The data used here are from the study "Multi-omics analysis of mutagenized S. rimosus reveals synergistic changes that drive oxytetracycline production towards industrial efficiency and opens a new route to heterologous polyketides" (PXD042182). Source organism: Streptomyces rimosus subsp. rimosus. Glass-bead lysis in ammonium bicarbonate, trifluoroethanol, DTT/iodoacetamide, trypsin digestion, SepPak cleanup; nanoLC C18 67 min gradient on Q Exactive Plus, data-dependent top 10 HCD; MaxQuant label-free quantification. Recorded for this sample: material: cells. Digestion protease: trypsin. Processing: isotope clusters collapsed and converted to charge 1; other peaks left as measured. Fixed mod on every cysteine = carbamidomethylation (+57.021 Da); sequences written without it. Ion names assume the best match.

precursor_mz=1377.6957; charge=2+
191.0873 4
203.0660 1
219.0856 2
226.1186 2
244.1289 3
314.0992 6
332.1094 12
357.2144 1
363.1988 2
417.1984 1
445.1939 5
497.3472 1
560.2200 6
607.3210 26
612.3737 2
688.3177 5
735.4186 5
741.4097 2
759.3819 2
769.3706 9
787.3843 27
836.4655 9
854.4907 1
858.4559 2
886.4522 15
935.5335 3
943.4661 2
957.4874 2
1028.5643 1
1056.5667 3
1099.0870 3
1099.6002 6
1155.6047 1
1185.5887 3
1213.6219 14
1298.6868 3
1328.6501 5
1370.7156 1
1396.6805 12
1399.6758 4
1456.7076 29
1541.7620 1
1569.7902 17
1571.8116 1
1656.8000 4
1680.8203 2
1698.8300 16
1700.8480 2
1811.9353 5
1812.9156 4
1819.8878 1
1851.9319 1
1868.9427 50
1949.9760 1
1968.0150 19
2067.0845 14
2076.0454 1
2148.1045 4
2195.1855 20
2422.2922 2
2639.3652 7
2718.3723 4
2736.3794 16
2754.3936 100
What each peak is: y3 (363.1988) | y5 (607.3210) | y6 (735.4186) | y7 (836.4655) | y8 (935.5335) | y10 (1213.6219) | y11 (1328.6501) | y12 (1399.6758) | y13 (1456.7076) | y14 (1569.7902) | y15 (1698.8300) | y16 (1811.9353) | y17 (1868.9427) | y18 (1968.0150) | y19 (2067.0845) | y20 (2195.1855) | y21^2+ (1155.6047) | y24 (2639.3652) | b2 (203.0660) | b3 (332.1094) | b4 (445.1939) | b5 (560.2200) | b6 (688.3177) | b7 (787.3843) | b8 (886.4522) | b9 (943.4661) | b10 (1056.5667) | b11 (1185.5887) | b12 (1298.6868) | b15 (1541.7620) | b16 (1656.8000) | y15-18 (1680.8203) | y17-17 (1851.9319) | b3-18 (314.0992) | b7-18 (769.3706) | a4 (417.1984) | a8 (858.4559) | a10 (1028.5643) | p (2754.3936) | int(DK) (244.1289) | int(IDK) (357.2144)
Interpretation: DSEIDKVVGLEIGADDYVTKPFSTR
Conf.: 99%
Other possibilities: none found
PTMs: none; Formula: C121H192N30O43; Precursor mass error: +0.3 ppm; Bond coverage: 21 of 24; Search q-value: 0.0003; Source protein: Sensory transduction protein RegX3 (regX1, A0ABY3Z1A2); Position in protein: 82-106; Organism: Streptomyces rimosus